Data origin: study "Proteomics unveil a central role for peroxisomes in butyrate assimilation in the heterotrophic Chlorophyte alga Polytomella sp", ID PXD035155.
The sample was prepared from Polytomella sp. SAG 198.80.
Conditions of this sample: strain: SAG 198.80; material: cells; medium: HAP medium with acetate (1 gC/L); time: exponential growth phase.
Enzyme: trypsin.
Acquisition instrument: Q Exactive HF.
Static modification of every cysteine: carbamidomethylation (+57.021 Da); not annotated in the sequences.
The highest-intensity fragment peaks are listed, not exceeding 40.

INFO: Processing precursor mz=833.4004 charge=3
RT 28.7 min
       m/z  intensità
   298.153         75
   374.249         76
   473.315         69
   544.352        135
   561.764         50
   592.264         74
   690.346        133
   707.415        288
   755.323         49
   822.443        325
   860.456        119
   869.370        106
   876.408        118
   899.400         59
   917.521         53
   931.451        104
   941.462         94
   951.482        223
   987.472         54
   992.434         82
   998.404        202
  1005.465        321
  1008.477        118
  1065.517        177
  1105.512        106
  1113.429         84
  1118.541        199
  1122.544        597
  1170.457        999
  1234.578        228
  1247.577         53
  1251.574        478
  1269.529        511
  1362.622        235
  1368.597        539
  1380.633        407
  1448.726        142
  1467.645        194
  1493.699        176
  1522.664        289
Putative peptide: DKSIM[+15.9949]VWEIEEGNEDYAVAKR
Match probability: 99%
Modifications: oxidation on M5; Elemental formula: C108H168N28O38S; Calculated mass: 2497.1795 Da; Precursor mass error: -0.1 ppm; Matched intensity: 53%; Precursor neutral mass: 2497.179 Da; Residues the ladder does not order: D1-V6, A19-R21
Peak labels:
* 374.25 = y3
* 473.32 = y4
* 544.35 = y5
* 690.35 = b6
* 707.42 = y6
* 822.44 = y7
* 876.41 = b7
* 941.46 = b8-CH4SO
* 951.48 = y8
* 1005.47 = b8
* 1065.52 = y9
* 1105.51 = y10-NH3
* 1118.54 = b9
* 1122.54 = y10
* 1234.58 = y11-NH3
* 1247.58 = b10
* 1251.57 = y11
* 1362.62 = y12-H2O
* 1380.63 = y12
* 1493.70 = y13